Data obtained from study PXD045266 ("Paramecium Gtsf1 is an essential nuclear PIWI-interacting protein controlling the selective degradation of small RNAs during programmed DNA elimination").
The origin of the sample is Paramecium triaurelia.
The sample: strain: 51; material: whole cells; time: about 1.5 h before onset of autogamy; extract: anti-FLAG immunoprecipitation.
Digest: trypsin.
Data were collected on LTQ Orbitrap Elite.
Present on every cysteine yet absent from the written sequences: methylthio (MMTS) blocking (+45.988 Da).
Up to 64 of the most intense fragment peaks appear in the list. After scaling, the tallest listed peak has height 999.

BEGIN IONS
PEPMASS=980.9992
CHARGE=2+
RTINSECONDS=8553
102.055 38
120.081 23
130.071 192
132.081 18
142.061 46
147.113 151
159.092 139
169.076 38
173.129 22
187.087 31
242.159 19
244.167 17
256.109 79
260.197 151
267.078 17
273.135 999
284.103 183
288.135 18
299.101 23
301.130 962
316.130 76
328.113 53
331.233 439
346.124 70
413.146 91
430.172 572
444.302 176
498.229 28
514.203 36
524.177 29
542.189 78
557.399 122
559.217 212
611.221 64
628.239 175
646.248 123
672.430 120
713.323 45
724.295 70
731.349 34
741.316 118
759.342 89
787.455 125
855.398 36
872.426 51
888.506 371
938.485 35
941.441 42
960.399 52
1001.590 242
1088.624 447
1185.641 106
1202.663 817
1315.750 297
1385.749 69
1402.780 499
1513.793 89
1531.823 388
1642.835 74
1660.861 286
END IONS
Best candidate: NWEESLNSLTDDLIALK
Confidence: 0.99
Next best: nothing close
Chemical formula: C86H137N21O31
Precursor mass error: +2.5 ppm
Bonds covered: 14 of 16
Neutral mass: 1959.984 Da
Order taken from the database: N1-W2
Identified fragments: {"immonium E": 102.055, "y1": 147.113, "immonium W": 159.092, "y2": 260.197, "a2": 273.135, "b2-NH3": 284.103, "internal-WE-CO": 288.135, "b2": 301.130, "internal-WE": 316.130, "internal-EES-H2O": 328.113, "y3": 331.233, "internal-EES": 346.124, "b3-NH3": 413.146, "b3": 430.172, "b4-NH3": 542.189, "y5": 557.399, "b4": 559.217, "b5-H2O": 628.239, "b5": 646.248, "y6": 672.430, "b6-H2O": 741.316, "y7": 787.455, "y8": 888.506, "b8": 960.399, "y9": 1001.590, "y10": 1088.624, "y11-NH3": 1185.641, "y11": 1202.663, "y12": 1315.750, "y13-NH3": 1385.749, "y13": 1402.780, "y14": 1531.823, "y15": 1660.861}